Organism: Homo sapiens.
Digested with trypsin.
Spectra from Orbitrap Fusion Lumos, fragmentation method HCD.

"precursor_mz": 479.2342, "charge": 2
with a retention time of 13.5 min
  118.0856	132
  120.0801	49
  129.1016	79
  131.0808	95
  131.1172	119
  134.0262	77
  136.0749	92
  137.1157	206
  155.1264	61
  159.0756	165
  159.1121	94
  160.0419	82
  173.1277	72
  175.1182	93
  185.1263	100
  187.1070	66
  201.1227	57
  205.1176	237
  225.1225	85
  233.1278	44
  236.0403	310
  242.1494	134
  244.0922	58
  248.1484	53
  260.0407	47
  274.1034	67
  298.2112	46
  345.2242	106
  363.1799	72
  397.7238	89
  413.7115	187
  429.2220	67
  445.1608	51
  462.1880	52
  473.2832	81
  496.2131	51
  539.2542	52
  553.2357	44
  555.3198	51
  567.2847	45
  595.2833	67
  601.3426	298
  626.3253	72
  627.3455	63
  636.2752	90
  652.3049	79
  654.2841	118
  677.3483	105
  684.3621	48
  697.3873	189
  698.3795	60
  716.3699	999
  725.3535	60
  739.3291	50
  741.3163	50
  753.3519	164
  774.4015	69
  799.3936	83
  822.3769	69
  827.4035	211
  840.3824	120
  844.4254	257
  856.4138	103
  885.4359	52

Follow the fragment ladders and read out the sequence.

The neutral mass calculated from the precursor m/z 479.2342 and charge 2+ is 956.454 Da.

y ions read from the C-terminal end; the starting point is water plus a proton (19.018):
y1 118.0856: +99.0678 = V
y2 205.1176: +87.0320 = S
y(n) 555.3198: +350.2022 = a gap of unknown composition
y(n) 684.3621: +129.0423 = E
y(n) 799.3936: +115.0315 = D
y(n) 856.4138: +57.0202 = G
MH+ exceeds the last y ion by 101.05, corresponding to T

b series (read from the N-terminus; start 1.007, a proton):
b2 159.0756: +158.0683 = tentatively A + S, or G + T, order unknown
b3 274.1034: +115.0278 = D
b5 539.2542: +265.1508 = tentatively H + K, order unknown
b6 654.2841: +115.0299 = D
b7 753.3519: +99.0678 = V
b8 840.3824: +87.0305 = S
What remains between the final b ion and the whole peptide (MH+, less water)? 99.07 = V

The complement of y 555.3198 lies 136.11 from b 539.2542: K(+8.01)

Peptide matched to the spectrum: TGDEK[Label:13C(6)15N(2)]DVSV, computed mass 956.454 Da.

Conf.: 99%
Peak annotations: 118.09 is y1, 131.08 is a2, 159.08 is b2, 187.11 is y2-H2O, 205.12 is y2, 274.10 is b3, 496.21 is DEK[Label:13C(6)15N(2)]D internal, 539.25 is b5, 555.32 is y5, 636.28 is b6-H2O, 654.28 is b6, 684.36 is y6, 725.35 is a7, 753.35 is b7, 799.39 is y7, 822.38 is b8-H2O, 840.38 is b8, 856.41 is y8